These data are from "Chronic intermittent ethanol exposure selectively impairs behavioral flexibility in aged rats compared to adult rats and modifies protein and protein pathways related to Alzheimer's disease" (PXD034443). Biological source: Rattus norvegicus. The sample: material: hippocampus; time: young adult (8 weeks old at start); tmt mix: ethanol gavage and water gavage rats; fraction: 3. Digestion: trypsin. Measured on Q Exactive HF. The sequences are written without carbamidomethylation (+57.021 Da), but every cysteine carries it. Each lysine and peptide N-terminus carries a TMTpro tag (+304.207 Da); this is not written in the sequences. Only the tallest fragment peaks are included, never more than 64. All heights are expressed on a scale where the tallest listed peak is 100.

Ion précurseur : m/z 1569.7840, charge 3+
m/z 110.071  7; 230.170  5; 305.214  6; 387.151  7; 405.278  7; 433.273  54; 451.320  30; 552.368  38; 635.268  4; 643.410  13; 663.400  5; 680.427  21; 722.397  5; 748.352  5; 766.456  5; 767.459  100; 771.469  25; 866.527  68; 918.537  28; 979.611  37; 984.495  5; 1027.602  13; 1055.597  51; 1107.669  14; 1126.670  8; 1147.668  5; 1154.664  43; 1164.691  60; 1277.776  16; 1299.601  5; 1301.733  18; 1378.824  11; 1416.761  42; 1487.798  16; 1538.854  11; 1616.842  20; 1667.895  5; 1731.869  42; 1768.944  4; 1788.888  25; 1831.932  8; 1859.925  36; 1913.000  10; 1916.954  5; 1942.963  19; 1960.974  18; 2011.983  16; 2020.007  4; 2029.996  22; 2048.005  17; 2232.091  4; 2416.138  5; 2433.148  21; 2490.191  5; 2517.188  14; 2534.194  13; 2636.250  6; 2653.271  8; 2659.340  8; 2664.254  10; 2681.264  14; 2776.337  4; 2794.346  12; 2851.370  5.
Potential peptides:
1) QPLQFHVFDAEDGATSPSSDTFLGSTECTLGQIVSQTK: 99%
Theoretical neutral mass: 4706.3307 Da
Bonds covered: 30 of 37
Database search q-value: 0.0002
Organism: Rattus norvegicus
Order not shown by the fragments: P2-L3, P17-S18, S19-L23, G24-S25
Assignments: H immonium at 110.071, tag ion at 305.214, internal-PSSD at 387.151, a1+ at 405.278, b1+ at 433.273, y1+ at 451.320, y2+ at 552.368, internal-PSSDTF at 635.268, b3+ at 643.410, y3-NH3+ at 663.400, y3+ at 680.427, internal-PLQFHV at 722.397, y4+ at 767.459, b4+ at 771.469, y5+ at 866.527, b5+ at 918.537, y6+ at 979.611, a6+ at 1027.602, b6+ at 1055.597, y7+ at 1107.669, a7+ at 1126.670, y8-NH3+ at 1147.668, b7+ at 1154.664, y8+ at 1164.691, y9+ at 1277.776, b8+ at 1301.733, y10+ at 1378.824, b9+ at 1416.761, b10+ at 1487.798, y11+ at 1538.854, b11+ at 1616.842, y12+ at 1667.895, b12+ at 1731.869, y13+ at 1768.944, b13+ at 1788.888, a14+ at 1831.932, b14+ at 1859.925, y15+ at 1913.000, b15-H2O+ at 1942.963, b15+ at 1960.974, a16+ at 2020.007, b16-H2O+ at 2029.996, b16+ at 2048.005, b18+ at 2232.091, b20-H2O+ at 2416.138, b21-H2O+ at 2517.188, b22-H2O+ at 2664.254